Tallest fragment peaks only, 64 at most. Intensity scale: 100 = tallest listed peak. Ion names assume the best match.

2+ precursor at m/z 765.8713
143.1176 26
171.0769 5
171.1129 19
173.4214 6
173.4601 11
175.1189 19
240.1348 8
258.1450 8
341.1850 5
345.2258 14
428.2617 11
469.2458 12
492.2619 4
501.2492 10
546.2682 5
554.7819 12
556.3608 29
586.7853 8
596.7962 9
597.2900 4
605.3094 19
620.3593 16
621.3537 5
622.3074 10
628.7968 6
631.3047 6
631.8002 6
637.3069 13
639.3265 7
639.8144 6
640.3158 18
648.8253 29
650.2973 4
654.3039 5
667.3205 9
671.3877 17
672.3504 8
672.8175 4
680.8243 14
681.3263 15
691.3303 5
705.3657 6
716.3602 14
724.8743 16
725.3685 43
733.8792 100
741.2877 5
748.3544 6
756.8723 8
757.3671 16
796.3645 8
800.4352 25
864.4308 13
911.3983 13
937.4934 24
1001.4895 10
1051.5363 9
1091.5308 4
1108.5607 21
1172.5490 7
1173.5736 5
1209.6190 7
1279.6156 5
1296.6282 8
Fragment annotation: parent-CH4SO²⁺ 733.8792, y5-CH4SO 556.3608, y12-CH4SO²⁺ 648.8253, a2 143.1176, y7-CH4SO 800.4352, y8-CH4SO 937.4934, y10-CH4SO 1108.5607, y11-CH4SO²⁺ 605.3094, y1 175.1189, b2 171.1129, y6-CH4SO 671.3877, parent-NH3²⁺ 757.3671, y5 620.3593, y12²⁺ 13C 681.3263, y12²⁺ 680.8243, y3 345.2258, b9 911.3983, y11²⁺ 637.3069, y7 864.4308, y10-CH4SO²⁺ 554.7819, y8-CH4SO²⁺ 469.2458, y4-CH4SO 428.2617, y8²⁺ 501.2492, y8 1001.4895, b7 667.3205, y9-CH4SO 1051.5363, b3-H2O 240.1348, parent-H2O²⁺ 756.8723, b8 796.3645, b3 258.1450, y10²⁺ 586.7853, a7 639.3265, y10 1172.5490, y11-NH3²⁺ 628.7968, b4-H2O 341.1850, y4 492.2619, b7-NH3 650.2973
Putative peptide: GLSTGNHEDKM[Oxidation]GIR
Match probability: 0.99
PTMs: oxidation on M11
Calculated monoisotopic mass: 1529.7256 Da
Intensity explained: 72%
Cleavages seen: 10 of 13
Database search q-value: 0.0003
From protein: Acyl-CoA dehydrogenase, C-terminal domain protein (acdA, D5REL3)
Residues: 190-203

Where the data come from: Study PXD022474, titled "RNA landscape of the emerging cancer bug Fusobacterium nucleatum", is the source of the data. Organism of origin: Fusobacterium nucleatum subsp. nucleatum ATCC 23726. Experimental condition: strain: ATCC 23726. The enzyme used for digestion was trypsin. Which instrument and fragmentation? Orbitrap Fusion and HCD.